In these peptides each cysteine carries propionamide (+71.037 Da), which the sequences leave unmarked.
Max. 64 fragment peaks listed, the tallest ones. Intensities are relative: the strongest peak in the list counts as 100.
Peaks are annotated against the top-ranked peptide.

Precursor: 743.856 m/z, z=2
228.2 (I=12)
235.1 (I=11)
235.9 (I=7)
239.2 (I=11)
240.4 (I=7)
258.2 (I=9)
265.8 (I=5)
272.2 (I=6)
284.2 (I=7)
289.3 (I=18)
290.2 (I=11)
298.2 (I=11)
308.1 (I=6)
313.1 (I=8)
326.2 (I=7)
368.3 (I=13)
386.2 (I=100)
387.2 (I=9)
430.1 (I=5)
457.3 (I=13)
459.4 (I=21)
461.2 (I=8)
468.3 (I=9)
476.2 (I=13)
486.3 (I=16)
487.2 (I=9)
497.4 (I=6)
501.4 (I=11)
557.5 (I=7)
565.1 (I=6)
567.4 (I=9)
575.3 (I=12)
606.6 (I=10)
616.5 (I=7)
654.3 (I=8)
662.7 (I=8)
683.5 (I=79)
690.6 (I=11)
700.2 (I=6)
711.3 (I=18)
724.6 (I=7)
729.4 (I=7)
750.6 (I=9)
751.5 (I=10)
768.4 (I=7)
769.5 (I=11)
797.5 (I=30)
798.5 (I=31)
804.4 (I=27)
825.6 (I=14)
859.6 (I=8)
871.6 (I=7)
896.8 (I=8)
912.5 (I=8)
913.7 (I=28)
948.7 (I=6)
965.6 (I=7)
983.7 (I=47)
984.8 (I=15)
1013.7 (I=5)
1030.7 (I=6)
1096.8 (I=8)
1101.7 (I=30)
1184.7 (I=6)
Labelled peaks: 289.3: y_3, 386.2: y_4, 457.3: y_5, 683.5: y_7, 797.5: y_8, 912.5: y_9, 983.7: y_10, 1096.8: y_11, 575.3: b_6, 690.6: b_7, 804.4: b_8, 1030.7: b_10, 1101.7: b_11, 272.2: y_3-NH3, 368.3: y_4-H2O, 965.6: y_10-H2O, 486.3: b_5-H2O, 557.5: b_6-H2O, 476.2: a_5, 387.2: y_4 isotope, 984.8: y_10 isotope
Candidates, best first: {"TSDSLADNPEAPAAK": "very high"}
PTMs: none
Elemental formula: C61H99N17O26
Matched intensity: 53%
Bonds covered: 8 of 14
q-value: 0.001
From protein: Spermatogenesis associated 3 (Spata3, A0A2I3BR17)
Residues: 73-87
Organism: Mus musculus
Order taken from the database: T1-S4, P9-E10, A13-K15

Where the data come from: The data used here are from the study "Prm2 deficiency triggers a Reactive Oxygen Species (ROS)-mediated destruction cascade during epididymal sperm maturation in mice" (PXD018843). Sample organism: Mus musculus. Enzyme used for proteolysis: trypsin. Peptides were fragmented with CID and the spectra were recorded on LTQ Orbitrap Elite. Low-resolution MS/MS; allow 0.5 m/z on fragment masses.